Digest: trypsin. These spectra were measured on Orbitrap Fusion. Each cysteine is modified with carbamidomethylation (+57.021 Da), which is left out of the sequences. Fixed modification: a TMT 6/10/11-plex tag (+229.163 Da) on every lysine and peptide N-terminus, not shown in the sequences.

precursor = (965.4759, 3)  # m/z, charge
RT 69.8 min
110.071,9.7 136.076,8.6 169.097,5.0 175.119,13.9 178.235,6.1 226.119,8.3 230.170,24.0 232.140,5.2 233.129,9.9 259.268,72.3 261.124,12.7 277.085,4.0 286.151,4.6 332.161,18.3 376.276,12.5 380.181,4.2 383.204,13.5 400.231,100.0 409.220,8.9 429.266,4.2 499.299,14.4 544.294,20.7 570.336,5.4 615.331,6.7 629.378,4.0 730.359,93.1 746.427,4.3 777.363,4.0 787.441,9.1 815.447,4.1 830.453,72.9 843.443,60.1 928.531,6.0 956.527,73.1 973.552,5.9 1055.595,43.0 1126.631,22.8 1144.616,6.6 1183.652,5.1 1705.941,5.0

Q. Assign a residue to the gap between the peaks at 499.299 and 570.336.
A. With a residue mass of 71.037, alanine (A) matches the gap of 71.037.

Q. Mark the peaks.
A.
  136.076 immonium Y
  169.097 int(PA)
  175.119 y1
  226.119 int(PAG)
  230.170 cleaved tag
  232.140 y2
  233.129 int(PY-CO)
  261.124 int(PY)
  277.085 int(M[Oxidation]E)
  286.151 y3-NH3
  332.161 int(PYA)
  383.204 y4-NH3
  400.231 y4
  429.266 b2
  499.299 y5
  544.294 b3
  570.336 y6
  615.331 b4
  730.359 b5
  815.447 a6
  830.453 y8
  843.443 b6
  928.531 a7
  956.527 b7
  1055.595 b8
  1126.631 b9
  1144.616 y11
  1183.652 b10

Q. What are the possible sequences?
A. AQDADILVAGGM[Oxidation]ESM[Oxidation]SNIPYAVPAGR
Certainty: confident